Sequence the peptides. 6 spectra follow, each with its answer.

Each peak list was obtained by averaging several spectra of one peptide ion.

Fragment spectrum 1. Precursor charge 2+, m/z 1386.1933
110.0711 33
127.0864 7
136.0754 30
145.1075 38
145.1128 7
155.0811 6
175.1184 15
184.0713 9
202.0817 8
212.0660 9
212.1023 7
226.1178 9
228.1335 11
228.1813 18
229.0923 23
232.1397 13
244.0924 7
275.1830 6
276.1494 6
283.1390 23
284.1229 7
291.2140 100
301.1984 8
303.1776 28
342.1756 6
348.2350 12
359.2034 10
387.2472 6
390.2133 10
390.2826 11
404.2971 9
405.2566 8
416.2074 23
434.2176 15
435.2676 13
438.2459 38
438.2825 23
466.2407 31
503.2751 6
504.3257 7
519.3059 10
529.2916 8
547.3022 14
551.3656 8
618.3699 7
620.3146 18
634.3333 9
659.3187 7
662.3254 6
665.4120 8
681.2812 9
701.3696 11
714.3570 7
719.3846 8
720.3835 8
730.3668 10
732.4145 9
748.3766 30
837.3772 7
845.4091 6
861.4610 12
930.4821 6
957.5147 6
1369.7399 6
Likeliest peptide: (itraq4)-MGTISNISMSTSTIDNEINNNVK(itraq4) - very high
Intensity explained: 38%; Cleavages seen: 11 of 22
Fragment matches:
110.0711 33 unassigned
127.0864 7 unassigned
136.0754 30 unassigned
145.1075 38 cleaved tag
145.1128 7 unassigned
155.0811 6 unassigned
175.1184 15 unassigned
184.0713 9 unassigned
202.0817 8 unassigned
212.0660 9 unassigned
212.1023 7 unassigned
226.1178 9 unassigned
228.1335 11 unassigned
228.1813 18 unassigned
229.0923 23 unassigned
232.1397 13 unassigned
244.0924 7 unassigned
275.1830 6 unassigned
276.1494 6 b1
283.1390 23 unassigned
284.1229 7 unassigned
291.2140 100 y1
301.1984 8 unassigned
303.1776 28 unassigned
342.1756 6 internal INN
348.2350 12 unassigned
359.2034 10 unassigned
387.2472 6 unassigned
390.2133 10 unassigned
390.2826 11 y2
404.2971 9 unassigned
405.2566 8 unassigned
416.2074 23 b3-18
434.2176 15 b3
435.2676 13 unassigned
438.2459 38 unassigned
438.2825 23 unassigned
466.2407 31 unassigned
503.2751 6 unassigned
504.3257 7 y3
519.3059 10 a4
529.2916 8 b4-18
547.3022 14 b4
551.3656 8 unassigned
618.3699 7 y4
620.3146 18 unassigned
634.3333 9 b5
659.3187 7 unassigned
662.3254 6 unassigned
665.4120 8 unassigned
681.2812 9 unassigned
701.3696 11 unassigned
714.3570 7 unassigned
719.3846 8 unassigned
720.3835 8 a6
730.3668 10 b6-18
732.4145 9 y5
748.3766 30 b6
837.3772 7 unassigned
845.4091 6 unassigned
861.4610 12 b7
930.4821 6 b8-18
957.5147 6 y7-17
1369.7399 6 unassigned

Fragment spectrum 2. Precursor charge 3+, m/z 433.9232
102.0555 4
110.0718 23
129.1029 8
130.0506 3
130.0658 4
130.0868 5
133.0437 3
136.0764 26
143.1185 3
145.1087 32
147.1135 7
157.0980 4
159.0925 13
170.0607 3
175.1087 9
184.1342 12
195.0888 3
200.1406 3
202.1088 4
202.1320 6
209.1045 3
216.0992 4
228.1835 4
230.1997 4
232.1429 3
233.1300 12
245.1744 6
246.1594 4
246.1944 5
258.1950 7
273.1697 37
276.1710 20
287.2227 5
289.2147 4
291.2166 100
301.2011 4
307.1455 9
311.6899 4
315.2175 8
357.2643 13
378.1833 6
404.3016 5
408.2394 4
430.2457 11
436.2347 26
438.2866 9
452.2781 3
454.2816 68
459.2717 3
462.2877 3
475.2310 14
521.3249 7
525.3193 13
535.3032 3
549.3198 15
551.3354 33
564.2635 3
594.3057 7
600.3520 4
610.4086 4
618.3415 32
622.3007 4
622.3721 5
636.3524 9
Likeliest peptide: (itraq4)-QYLSLPYK(itraq4) - very high
Intensity explained: 58%; Cleavages seen: 7 of 7
Fragment matches:
102.0555 4 unassigned
110.0718 23 unassigned
129.1029 8 unassigned
130.0506 3 unassigned
130.0658 4 unassigned
130.0868 5 unassigned
133.0437 3 unassigned
136.0764 26 Y immonium
143.1185 3 unassigned
145.1087 32 cleaved tag
147.1135 7 unassigned
157.0980 4 unassigned
159.0925 13 unassigned
170.0607 3 unassigned
175.1087 9 unassigned
184.1342 12 unassigned
195.0888 3 unassigned
200.1406 3 unassigned
202.1088 4 unassigned
202.1320 6 unassigned
209.1045 3 unassigned
216.0992 4 unassigned
228.1835 4 unassigned
230.1997 4 unassigned
232.1429 3 unassigned
233.1300 12 unassigned
245.1744 6 a1
246.1594 4 unassigned
246.1944 5 unassigned
258.1950 7 unassigned
273.1697 37 b1
276.1710 20 y3(2+)
287.2227 5 unassigned
289.2147 4 unassigned
291.2166 100 y1
301.2011 4 unassigned
307.1455 9 unassigned
311.6899 4 unassigned
315.2175 8 unassigned
357.2643 13 unassigned
378.1833 6 unassigned
404.3016 5 unassigned
408.2394 4 a2
430.2457 11 unassigned
436.2347 26 b2
438.2866 9 unassigned
452.2781 3 unassigned
454.2816 68 y2
459.2717 3 unassigned
462.2877 3 unassigned
475.2310 14 unassigned
521.3249 7 a3
525.3193 13 unassigned
535.3032 3 unassigned
549.3198 15 b3
551.3354 33 y3
564.2635 3 unassigned
594.3057 7 unassigned
600.3520 4 unassigned
610.4086 4 unassigned
618.3415 32 b4-18
622.3007 4 unassigned
622.3721 5 unassigned
636.3524 9 b4

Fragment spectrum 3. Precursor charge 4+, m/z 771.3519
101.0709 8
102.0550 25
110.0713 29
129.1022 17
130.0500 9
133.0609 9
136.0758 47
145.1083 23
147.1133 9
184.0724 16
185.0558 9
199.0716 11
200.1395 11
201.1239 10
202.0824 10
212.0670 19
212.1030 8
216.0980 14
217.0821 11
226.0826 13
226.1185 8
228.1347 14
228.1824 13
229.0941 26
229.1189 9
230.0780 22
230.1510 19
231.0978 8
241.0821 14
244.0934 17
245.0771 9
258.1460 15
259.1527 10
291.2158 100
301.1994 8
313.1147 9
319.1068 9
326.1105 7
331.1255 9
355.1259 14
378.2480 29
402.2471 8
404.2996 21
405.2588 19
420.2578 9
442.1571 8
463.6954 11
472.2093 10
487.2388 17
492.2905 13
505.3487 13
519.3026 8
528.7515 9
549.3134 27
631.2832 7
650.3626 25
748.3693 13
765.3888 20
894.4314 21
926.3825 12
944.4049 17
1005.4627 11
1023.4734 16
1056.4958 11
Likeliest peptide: (itraq4)-NNNNNNNIDNTELNGM(ox)IEEDTGNSK(itraq4) - high
Intensity explained: 39%; Cleavages seen: 11 of 24
Fragment matches:
101.0709 8 unassigned
102.0550 25 E immonium
110.0713 29 unassigned
129.1022 17 unassigned
130.0500 9 unassigned
133.0609 9 unassigned
136.0758 47 unassigned
145.1083 23 cleaved tag
147.1133 9 unassigned
184.0724 16 unassigned
185.0558 9 unassigned
199.0716 11 unassigned
200.1395 11 unassigned
201.1239 10 unassigned
202.0824 10 unassigned
212.0670 19 unassigned
212.1030 8 unassigned
216.0980 14 unassigned
217.0821 11 unassigned
226.0826 13 unassigned
226.1185 8 unassigned
228.1347 14 unassigned
228.1824 13 unassigned
229.0941 26 unassigned
229.1189 9 unassigned
230.0780 22 unassigned
230.1510 19 unassigned
231.0978 8 unassigned
241.0821 14 unassigned
244.0934 17 unassigned
245.0771 9 unassigned
258.1460 15 unassigned
259.1527 10 b1
291.2158 100 y1
301.1994 8 unassigned
313.1147 9 internal DNT-18
319.1068 9 internal NGM(ox)
326.1105 7 unassigned
331.1255 9 internal DNT
355.1259 14 unassigned
378.2480 29 y2
402.2471 8 unassigned
404.2996 21 unassigned
405.2588 19 unassigned
420.2578 9 unassigned
442.1571 8 unassigned
463.6954 11 unassigned
472.2093 10 unassigned
487.2388 17 b3
492.2905 13 y3
505.3487 13 unassigned
519.3026 8 unassigned
528.7515 9 unassigned
549.3134 27 y4
631.2832 7 unassigned
650.3626 25 y5
748.3693 13 unassigned
765.3888 20 y6
894.4314 21 y7
926.3825 12 b7-17
944.4049 17 unassigned
1005.4627 11 y8-18
1023.4734 16 y8
1056.4958 11 b8

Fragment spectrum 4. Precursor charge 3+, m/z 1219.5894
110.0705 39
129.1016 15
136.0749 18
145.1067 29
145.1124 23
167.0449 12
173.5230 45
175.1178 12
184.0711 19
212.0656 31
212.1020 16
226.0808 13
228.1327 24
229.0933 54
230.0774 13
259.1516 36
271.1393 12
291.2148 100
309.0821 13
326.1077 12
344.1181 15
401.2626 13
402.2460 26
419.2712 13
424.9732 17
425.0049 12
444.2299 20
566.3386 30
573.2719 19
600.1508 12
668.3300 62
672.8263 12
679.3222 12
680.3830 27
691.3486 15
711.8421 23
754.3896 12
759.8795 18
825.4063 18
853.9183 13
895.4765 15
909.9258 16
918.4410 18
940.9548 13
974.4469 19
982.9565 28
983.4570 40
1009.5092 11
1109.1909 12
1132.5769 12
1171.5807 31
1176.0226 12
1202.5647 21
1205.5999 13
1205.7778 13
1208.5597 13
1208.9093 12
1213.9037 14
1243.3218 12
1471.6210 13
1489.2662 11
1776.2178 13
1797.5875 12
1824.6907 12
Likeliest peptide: (itraq4)-NANEFK(itraq4)NNDSLNGEEINNNDLNNTNFQK(itraq4) - very high
Intensity explained: 55%; Cleavages seen: 15 of 27
Fragment matches:
110.0705 39 unassigned
129.1016 15 unassigned
136.0749 18 unassigned
145.1067 29 cleaved tag
145.1124 23 unassigned
167.0449 12 unassigned
173.5230 45 unassigned
175.1178 12 unassigned
184.0711 19 unassigned
212.0656 31 unassigned
212.1020 16 unassigned
226.0808 13 unassigned
228.1327 24 internal LN
229.0933 54 internal NN
230.0774 13 internal ND
259.1516 36 b1
271.1393 12 unassigned
291.2148 100 y1
309.0821 13 unassigned
326.1077 12 unassigned
344.1181 15 internal NND
401.2626 13 y2-18
402.2460 26 y2-17
419.2712 13 y2
424.9732 17 unassigned
425.0049 12 unassigned
444.2299 20 b3
566.3386 30 y3
573.2719 19 b4
600.1508 12 unassigned
668.3300 62 b9(2+)
672.8263 12 unassigned
679.3222 12 unassigned
680.3830 27 y4
691.3486 15 unassigned
711.8421 23 b10(2+)
754.3896 12 unassigned
759.8795 18 b11-17(2+)
825.4063 18 b12(2+)
853.9183 13 b13(2+)
895.4765 15 y6
909.9258 16 b14-17(2+)
918.4410 18 b14(2+)
940.9548 13 unassigned
974.4469 19 b15-17(2+)
982.9565 28 b15(2+)
983.4570 40 b15(2+) isotope
1009.5092 11 y7
1109.1909 12 unassigned
1132.5769 12 unassigned
1171.5807 31 unassigned
1176.0226 12 unassigned
1202.5647 21 unassigned
1205.5999 13 unassigned
1205.7778 13 unassigned
1208.5597 13 unassigned
1208.9093 12 unassigned
1213.9037 14 p-17(3+)
1243.3218 12 unassigned
1471.6210 13 unassigned
1489.2662 11 unassigned
1776.2178 13 unassigned
1797.5875 12 unassigned
1824.6907 12 unassigned

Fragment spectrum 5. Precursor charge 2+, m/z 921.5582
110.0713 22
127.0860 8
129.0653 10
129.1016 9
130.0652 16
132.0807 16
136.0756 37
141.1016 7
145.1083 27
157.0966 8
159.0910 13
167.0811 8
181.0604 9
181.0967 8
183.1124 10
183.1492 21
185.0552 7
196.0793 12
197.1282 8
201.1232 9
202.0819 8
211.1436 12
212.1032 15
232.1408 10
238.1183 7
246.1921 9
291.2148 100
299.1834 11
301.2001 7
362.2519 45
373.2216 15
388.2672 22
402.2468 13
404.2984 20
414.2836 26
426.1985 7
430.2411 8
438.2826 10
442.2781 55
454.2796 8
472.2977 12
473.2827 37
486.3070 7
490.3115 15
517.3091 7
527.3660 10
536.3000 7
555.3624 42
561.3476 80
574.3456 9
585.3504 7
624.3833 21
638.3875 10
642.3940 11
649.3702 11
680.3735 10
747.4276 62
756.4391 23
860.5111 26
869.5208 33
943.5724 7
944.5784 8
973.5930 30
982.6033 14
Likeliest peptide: (itraq4)-SPILSNILLWAQAK(itraq4) - very high
Intensity explained: 66%; Cleavages seen: 12 of 13
Fragment matches:
110.0713 22 unassigned
127.0860 8 unassigned
129.0653 10 unassigned
129.1016 9 unassigned
130.0652 16 unassigned
132.0807 16 unassigned
136.0756 37 unassigned
141.1016 7 unassigned
145.1083 27 cleaved tag
157.0966 8 unassigned
159.0910 13 W immonium
167.0811 8 unassigned
181.0604 9 unassigned
181.0967 8 unassigned
183.1124 10 internal LS-18
183.1492 21 internal PI-28
185.0552 7 unassigned
196.0793 12 unassigned
197.1282 8 unassigned
201.1232 9 internal LS
202.0819 8 internal SN
211.1436 12 internal PI
212.1032 15 unassigned
232.1408 10 b1
238.1183 7 unassigned
246.1921 9 unassigned
291.2148 100 y1
299.1834 11 unassigned
301.2001 7 a2
362.2519 45 y2
373.2216 15 unassigned
388.2672 22 unassigned
402.2468 13 unassigned
404.2984 20 unassigned
414.2836 26 a3
426.1985 7 unassigned
430.2411 8 unassigned
438.2826 10 unassigned
442.2781 55 b3
454.2796 8 unassigned
472.2977 12 y3-18
473.2827 37 y3-17
486.3070 7 unassigned
490.3115 15 y3
517.3091 7 unassigned
527.3660 10 a4
536.3000 7 unassigned
555.3624 42 b4
561.3476 80 y4
574.3456 9 unassigned
585.3504 7 unassigned
624.3833 21 b5-18
638.3875 10 internal PILSNI
642.3940 11 b5
649.3702 11 unassigned
680.3735 10 unassigned
747.4276 62 y5
756.4391 23 b6
860.5111 26 y6
869.5208 33 b7
943.5724 7 unassigned
944.5784 8 unassigned
973.5930 30 y7
982.6033 14 b8

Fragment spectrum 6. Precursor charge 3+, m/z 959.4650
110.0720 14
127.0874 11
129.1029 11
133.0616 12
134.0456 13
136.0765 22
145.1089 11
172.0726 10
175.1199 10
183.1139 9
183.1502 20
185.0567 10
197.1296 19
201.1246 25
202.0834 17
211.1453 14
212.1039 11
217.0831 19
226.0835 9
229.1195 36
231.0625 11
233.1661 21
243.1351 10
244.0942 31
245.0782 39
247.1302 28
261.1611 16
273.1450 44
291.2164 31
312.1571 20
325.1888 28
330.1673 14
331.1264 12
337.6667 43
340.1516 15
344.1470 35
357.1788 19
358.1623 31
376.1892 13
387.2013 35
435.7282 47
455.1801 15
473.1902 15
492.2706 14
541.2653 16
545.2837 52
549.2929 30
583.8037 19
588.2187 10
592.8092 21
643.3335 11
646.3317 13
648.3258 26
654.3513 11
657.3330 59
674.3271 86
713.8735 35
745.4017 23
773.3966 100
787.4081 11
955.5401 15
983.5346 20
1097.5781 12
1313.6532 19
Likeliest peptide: (itraq4)-REDEVPINSELFIDELDDLDQLD - very high
Intensity explained: 84%; Cleavages seen: 12 of 22
Fragment matches:
110.0720 14 unassigned
127.0874 11 unassigned
129.1029 11 unassigned
133.0616 12 unassigned
134.0456 13 y1
136.0765 22 unassigned
145.1089 11 cleaved tag
172.0726 10 unassigned
175.1199 10 unassigned
183.1139 9 unassigned
183.1502 20 internal PI-28
185.0567 10 unassigned
197.1296 19 internal VP
201.1246 25 unassigned
202.0834 17 internal NS
211.1453 14 internal PI
212.1039 11 unassigned
217.0831 19 internal SE
226.0835 9 unassigned
229.1195 36 y2-18
231.0625 11 internal DD
233.1661 21 internal LF-28
243.1351 10 internal EL
244.0942 31 internal DQ
245.0782 39 internal ED
247.1302 28 y2
261.1611 16 internal LF
273.1450 44 b3(2+)
291.2164 31 unassigned
312.1571 20 internal SEL-18
325.1888 28 internal PIN
330.1673 14 internal SEL
331.1264 12 internal NSE
337.6667 43 b4(2+)
340.1516 15 unassigned
344.1470 35 internal DEV
357.1788 19 y3-18
358.1623 31 y3-17
376.1892 13 internal FID
387.2013 35 b5(2+)
435.7282 47 b6(2+)
455.1801 15 unassigned
473.1902 15 y4-17
492.2706 14 b7(2+)
541.2653 16 internal PINSE
545.2837 52 b3
549.2929 30 b8(2+)
583.8037 19 b9-18(2+)
588.2187 10 unassigned
592.8092 21 b9(2+)
643.3335 11 unassigned
646.3317 13 a4
648.3258 26 b10-18(2+)
654.3513 11 internal PINSEL
657.3330 59 b10(2+)
674.3271 86 b4
713.8735 35 b11(2+)
745.4017 23 a5
773.3966 100 b5
787.4081 11 b12(2+)
955.5401 15 a7
983.5346 20 b7
1097.5781 12 b8
1313.6532 19 b10

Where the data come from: Biological source: Plasmodium falciparum. Fragmentation mode: HCD.